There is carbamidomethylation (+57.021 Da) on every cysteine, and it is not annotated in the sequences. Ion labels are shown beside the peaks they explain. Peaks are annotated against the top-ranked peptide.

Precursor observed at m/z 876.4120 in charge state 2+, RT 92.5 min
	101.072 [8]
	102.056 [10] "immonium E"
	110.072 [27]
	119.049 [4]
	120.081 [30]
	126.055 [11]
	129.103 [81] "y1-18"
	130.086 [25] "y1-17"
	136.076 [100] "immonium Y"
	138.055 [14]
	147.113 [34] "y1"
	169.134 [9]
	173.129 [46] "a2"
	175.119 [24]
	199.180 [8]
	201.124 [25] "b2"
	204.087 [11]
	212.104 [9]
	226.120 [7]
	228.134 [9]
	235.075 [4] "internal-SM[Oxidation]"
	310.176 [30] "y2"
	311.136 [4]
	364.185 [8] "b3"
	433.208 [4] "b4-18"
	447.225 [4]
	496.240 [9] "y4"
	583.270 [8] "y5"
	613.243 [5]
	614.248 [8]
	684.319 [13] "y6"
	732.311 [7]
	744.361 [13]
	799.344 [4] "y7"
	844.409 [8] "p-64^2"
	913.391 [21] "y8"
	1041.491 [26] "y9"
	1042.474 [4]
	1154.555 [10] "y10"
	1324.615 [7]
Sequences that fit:
1. SLYSM[Oxidation]IKNDTSGEYK: 0.99
PTMs: oxidation on M5
Bonds covered: 11 of 14
From protein: Annexin A6 (ANXA6, P08133)
Taxon: Homo sapiens
Measured neutral mass: 1750.809 Da

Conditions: The analysed material came from Homo sapiens. Sample details: material: peripheral blood mononuclear cells; treatment: inflammatory stimulation; extract: cytoplasmic protein fraction; method: Q Exactive, shotgun LC-MS/MS. Proteolytic enzyme: trypsin. The technique used to fragment the peptides was HCD.